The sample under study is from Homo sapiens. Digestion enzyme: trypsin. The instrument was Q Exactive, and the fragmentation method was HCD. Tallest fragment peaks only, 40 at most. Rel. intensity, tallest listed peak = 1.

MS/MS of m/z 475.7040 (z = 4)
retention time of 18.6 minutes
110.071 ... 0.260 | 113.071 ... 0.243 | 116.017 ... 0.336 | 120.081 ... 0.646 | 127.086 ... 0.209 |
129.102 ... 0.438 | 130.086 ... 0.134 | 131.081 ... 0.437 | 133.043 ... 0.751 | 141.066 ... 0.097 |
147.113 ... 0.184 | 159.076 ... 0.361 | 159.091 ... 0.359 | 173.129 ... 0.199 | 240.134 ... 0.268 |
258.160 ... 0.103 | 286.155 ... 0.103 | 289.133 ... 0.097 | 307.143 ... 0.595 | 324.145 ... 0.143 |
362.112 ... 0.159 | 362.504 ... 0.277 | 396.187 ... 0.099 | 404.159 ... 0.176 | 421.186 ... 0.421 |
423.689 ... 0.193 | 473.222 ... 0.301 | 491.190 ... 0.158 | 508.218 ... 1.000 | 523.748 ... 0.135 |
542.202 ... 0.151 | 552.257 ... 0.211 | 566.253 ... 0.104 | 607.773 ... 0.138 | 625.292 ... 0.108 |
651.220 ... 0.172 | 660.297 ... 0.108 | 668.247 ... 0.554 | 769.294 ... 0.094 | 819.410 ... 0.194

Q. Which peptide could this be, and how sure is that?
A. GTVWHKDC(cam)FTC(cam)SNC(cam)K (0.99)

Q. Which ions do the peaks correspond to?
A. 508.218 (y4), 133.043 (imm C(cam)), 120.081 (imm F), 307.143 (y2), 668.247 (y5), 129.102 (y1-H2O), 131.081 (a2), 421.186 (y3), 159.076 (b2), 159.091 (imm W), 240.134 (b3-H2O), 110.071 (imm H), 147.113 (y1), 404.159 (y3-NH3), 651.220 (y5-NH3), 362.112 (C(cam)SN internal), 491.190 (y4-NH3), 324.145 (WH internal), 607.773 (b10-H2O²⁺), 130.086 (y1-NH3), 566.253 (b9²⁺), 286.155 (VW internal), 258.160 (VW-CO internal), 141.066 (b2-H2O), 289.133 (y2-H2O), 769.294 (y6)